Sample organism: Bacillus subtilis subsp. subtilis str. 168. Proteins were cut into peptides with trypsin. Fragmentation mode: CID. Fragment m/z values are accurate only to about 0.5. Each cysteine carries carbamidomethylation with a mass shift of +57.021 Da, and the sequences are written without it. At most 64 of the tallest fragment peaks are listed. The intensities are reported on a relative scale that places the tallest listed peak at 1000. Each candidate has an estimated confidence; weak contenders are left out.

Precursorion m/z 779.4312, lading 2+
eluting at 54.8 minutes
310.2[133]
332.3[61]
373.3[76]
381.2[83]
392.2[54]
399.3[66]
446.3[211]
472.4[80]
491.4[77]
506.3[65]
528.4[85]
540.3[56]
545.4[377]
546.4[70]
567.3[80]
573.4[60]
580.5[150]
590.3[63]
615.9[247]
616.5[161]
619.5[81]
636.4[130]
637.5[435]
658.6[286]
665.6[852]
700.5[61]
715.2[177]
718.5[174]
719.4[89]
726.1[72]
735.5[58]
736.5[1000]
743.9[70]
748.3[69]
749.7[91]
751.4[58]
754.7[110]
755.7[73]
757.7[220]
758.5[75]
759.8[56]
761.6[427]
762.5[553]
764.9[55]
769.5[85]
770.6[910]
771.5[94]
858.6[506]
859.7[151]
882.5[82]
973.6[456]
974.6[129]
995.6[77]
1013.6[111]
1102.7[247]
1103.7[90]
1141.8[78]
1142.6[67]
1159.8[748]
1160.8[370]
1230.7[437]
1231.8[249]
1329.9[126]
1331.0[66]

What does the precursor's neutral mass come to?
Mass (neutral) 1556.848 Da, computed as (m/z − 1.00728) × 2.

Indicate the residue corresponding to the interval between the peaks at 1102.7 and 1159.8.
It works out to 57.1, which fits glycine (G) (residue mass 57.0).

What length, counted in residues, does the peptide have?
It contains 15 residues.

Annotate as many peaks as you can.
332.3 y3, 446.3 y4, 545.4 y5, 658.6 y6, 858.6 y8, 973.6 y9, 1102.7 y10, 1159.8 y11, 580.5 y11(2+), 1230.7 y12, 615.9 y12(2+), 1329.9 y13, 665.6 y13(2+), 715.2 y14(2+), 399.3 b4, 700.5 b7, 1013.6 b10, 528.4 y5-NH3, 1141.8 y11-H2O, 310.2 b3-H2O, 381.2 b4-H2O, 567.3 b6-H2O, 769.5 b8-H2O, 882.5 b9-H2O, 995.6 b10-H2O, 770.6 precursor-H2O(2+), 546.4 y5 isotope, 859.7 y8 isotope, 974.6 y9 isotope, 1103.7 y10 isotope, 1160.8 y11 isotope, 1231.8 y12 isotope, 1331.0 y13 isotope

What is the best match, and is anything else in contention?
EVVAGEDSLIVNGKK
Assignment confidence: near certain, 99%

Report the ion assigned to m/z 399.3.
For m/z 399.3, the assignment is b4: the first 4 residues (EVVA), charge 1+.

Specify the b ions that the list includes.
b4, b7 and b10.

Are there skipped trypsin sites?
Number missed: 1, directly after K14.

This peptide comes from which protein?
Glyceraldehyde-3-phosphate dehydrogenase 2 (gapB, O34425), residues 57 to 71.